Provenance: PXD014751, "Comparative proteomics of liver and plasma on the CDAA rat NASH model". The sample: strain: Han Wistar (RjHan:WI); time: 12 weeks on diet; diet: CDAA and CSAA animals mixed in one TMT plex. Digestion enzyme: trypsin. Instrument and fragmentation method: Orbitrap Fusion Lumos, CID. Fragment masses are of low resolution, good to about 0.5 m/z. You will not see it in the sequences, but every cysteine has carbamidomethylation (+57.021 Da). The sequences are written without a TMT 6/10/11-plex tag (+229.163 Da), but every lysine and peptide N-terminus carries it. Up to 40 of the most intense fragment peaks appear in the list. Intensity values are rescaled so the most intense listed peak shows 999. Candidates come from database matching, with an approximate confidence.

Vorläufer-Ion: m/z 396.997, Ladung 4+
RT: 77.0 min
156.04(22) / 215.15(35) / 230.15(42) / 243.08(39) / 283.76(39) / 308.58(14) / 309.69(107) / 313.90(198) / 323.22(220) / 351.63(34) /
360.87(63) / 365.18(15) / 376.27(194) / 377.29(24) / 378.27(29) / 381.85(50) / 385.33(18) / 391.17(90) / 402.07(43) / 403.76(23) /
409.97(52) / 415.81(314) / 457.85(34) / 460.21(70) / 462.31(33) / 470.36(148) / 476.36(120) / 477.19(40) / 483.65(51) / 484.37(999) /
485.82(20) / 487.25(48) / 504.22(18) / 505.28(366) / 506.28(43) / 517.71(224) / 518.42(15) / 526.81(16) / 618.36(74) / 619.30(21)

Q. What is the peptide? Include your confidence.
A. GDKAHIEK
Match confidence: confident
Other candidates: none in contention

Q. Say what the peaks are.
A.
309.69	y3^2+
323.22	b5^3+
376.27	y1
377.29	y1 isotope
378.27	y4^2+
402.07	b2
415.81	b4^2+
484.37	b5^2+
487.25	y2-18
505.28	y2
506.28	y2 isotope
618.36	y3
619.30	y3 isotope

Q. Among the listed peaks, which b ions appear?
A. b2, b4 and b5.

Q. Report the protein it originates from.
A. 60 kDa heat shock protein, mitochondrial (Hspd1, P63039), residues 362 to 369; the same sequence is also encoded elsewhere (other genes: 1).

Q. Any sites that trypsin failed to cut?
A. Missed cleavages: 1; C-terminal to K3.